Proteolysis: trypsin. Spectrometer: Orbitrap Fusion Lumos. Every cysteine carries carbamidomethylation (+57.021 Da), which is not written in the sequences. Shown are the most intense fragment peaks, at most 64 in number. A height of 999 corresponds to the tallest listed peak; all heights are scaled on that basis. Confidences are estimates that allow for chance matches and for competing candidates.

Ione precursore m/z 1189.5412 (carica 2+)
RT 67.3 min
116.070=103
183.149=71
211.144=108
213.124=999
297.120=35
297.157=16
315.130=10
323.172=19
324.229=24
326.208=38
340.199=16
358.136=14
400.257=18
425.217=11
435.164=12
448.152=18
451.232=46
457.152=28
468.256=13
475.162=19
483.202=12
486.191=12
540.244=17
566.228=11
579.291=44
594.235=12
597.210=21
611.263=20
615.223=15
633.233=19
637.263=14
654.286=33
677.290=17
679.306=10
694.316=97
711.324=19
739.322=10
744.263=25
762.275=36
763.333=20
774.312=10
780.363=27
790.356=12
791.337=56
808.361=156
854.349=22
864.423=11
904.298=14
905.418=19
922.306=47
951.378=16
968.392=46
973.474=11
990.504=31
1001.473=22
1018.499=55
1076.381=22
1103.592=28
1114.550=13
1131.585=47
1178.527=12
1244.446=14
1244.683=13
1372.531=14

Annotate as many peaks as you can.
m/z 116.070: y_1
m/z 213.124: y_2
m/z 326.208: y_3
m/z 315.130: b_3
m/z 475.162: b_4
m/z 633.233: b_6
m/z 762.275: b_7
m/z 922.306: b_8
m/z 1076.381: b_10
m/z 1372.531: b_13
m/z 297.120: b_3-H2O
m/z 457.152: b_4-H2O
m/z 615.223: b_6-H2O
m/z 744.263: b_7-H2O
m/z 904.298: b_8-H2O
m/z 183.149: PL-CO internal
m/z 211.144: PL internal
m/z 297.157: PAQ internal
m/z 323.172: PGPA internal
m/z 324.229: PLI internal
m/z 358.136: QDN internal
m/z 425.217: PAQQ internal
m/z 448.152: CSAE internal
m/z 451.232: PGPAQ internal
m/z 540.244: PAQQD internal
m/z 579.291: PGPAQQ internal
m/z 654.286: PAQQDN internal

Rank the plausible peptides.
1. EGQCSAECPGPAQQDNPLILPP | confident

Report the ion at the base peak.
The peak at m/z 213.124 comes from y_2, that is, the last 2 residues (PP), charge 1+.

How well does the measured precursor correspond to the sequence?
Using the theoretical m/z of 1189.5412, one obtains an error of 0.0 ppm.